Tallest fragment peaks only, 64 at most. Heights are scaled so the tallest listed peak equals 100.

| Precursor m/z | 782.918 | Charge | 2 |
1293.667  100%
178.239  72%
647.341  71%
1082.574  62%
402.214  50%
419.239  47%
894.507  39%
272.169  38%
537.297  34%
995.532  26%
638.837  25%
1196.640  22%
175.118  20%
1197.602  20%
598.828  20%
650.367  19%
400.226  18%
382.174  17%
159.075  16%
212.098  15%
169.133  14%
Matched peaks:
b12+ 1293.667
b12++ 647.341
y9+ 1082.574
y2+ 272.169
y4+ 537.297
y11-NH3++ 638.837
y10+ 1196.640
y1+ 175.118
y5+ 650.367
y3+ 400.226
b2+ 159.075
Interpretation: SALPNATIM[+15.9949]LHQPR (0.99)
PTMs: oxidation on M9
Elemental formula: C67H113N21O20S
Theoretical neutral mass: 1563.8191 Da
Share of listed intensity explained: 57%
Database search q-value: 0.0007
Residues whose order the peaks leave open: S1-A2, L3-P4, A6-M9

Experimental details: In terms of species, the sample is from Pyropia haitanensis. Sample conditions: material: thalli; treatment: desiccation to 5% relative water content. Proteins were subjected to digestion with trypsin. Run on Orbitrap Fusion Lumos, fragmented with HCD.